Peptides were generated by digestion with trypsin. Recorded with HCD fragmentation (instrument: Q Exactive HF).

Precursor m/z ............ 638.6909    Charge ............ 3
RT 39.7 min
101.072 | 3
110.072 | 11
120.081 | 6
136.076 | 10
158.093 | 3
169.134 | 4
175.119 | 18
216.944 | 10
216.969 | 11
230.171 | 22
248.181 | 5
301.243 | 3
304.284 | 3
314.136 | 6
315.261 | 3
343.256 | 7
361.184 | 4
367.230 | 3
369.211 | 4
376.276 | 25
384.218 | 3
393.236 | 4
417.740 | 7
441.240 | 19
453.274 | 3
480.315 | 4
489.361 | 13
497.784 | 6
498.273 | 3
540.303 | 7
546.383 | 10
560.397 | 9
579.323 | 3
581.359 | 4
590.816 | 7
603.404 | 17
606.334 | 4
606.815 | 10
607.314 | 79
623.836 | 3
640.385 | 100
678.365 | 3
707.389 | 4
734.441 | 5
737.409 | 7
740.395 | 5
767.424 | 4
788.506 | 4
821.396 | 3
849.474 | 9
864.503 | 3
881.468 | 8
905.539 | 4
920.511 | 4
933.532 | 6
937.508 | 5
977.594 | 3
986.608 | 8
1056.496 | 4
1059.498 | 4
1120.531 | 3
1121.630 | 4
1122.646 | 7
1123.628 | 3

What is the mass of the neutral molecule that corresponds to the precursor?
1913.051 Da, which is the difference m/z − 1.00728 multiplied by 3.

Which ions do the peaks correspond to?
376.28 y1, 489.36 y2, 546.38 y3, 603.40 y4, 734.44 y5, 849.47 y6, 920.51 y7, 367.23 b1, 581.36 b3, 767.42 b5, 384.22 b5^2+, 881.47 b6, 441.24 b6^2+, 497.78 b7^2+, 590.82 b9^2+, 110.07 H immonium, 230.17 tag ion

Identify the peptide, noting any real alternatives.
(tmt)-HTLGENIADMGGLK(tmt) (very strong, 98%)

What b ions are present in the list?
b1, b3, b5, b6, b7 and b9.

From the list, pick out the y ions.
y1, y2, y3, y4, y5, y6 and y7.

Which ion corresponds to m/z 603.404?
At m/z 603.404: y4, corresponding to the last 4 residues (GGLK), charge 1+.

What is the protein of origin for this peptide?
Endothelin-converting enzyme-like 1 (Ecel1, Q9JHL3), residues 668 to 681.